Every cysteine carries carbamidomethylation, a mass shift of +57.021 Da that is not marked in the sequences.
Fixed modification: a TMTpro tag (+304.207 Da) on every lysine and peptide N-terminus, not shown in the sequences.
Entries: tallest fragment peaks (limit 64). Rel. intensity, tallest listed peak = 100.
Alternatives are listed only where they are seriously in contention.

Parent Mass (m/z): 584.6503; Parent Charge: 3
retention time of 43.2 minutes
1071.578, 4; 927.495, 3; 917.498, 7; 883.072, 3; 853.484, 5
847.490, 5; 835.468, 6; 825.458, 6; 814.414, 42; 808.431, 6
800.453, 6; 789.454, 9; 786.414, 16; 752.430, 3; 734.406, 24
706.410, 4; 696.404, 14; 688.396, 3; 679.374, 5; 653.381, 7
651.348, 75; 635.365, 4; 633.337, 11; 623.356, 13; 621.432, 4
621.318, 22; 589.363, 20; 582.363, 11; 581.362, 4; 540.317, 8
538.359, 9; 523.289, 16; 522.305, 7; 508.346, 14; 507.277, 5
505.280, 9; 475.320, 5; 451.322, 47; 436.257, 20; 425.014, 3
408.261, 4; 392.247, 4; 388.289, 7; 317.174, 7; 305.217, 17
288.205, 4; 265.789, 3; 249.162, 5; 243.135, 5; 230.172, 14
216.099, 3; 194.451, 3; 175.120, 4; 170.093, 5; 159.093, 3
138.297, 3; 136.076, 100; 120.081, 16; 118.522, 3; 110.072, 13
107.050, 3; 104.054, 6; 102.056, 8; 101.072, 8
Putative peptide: MSQYLENMK
Confidence: 99%
Other possibilities: none close
Precursor error: +2.7 ppm
Intensity explained: 59%
Cleavages seen: 8 of 8
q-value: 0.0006
Neutral mass: 1750.929 Da
Order taken from the database: none
Marked peaks:
immonium Q: 101.072
immonium E: 102.056
immonium M: 104.054
immonium Y: 136.076
internal-SQ: 216.099
internal-LE: 243.135
cleaved tag: 305.217
a1: 408.261
b1: 436.257
y1: 451.322
b2-H2O: 505.280
b2: 523.289
y2: 582.363
a3: 623.356
b3-H2O: 633.337
b3: 651.348
y3-NH3: 679.374
y3: 696.404
a4: 786.414
b4: 814.414
b5: 927.495

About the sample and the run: Material from Mus musculus was analysed. Sample details: material: medial prefrontal cortex. The proteins underwent trypsin digestion. The experiment used Orbitrap Fusion Lumos as its mass spectrometer.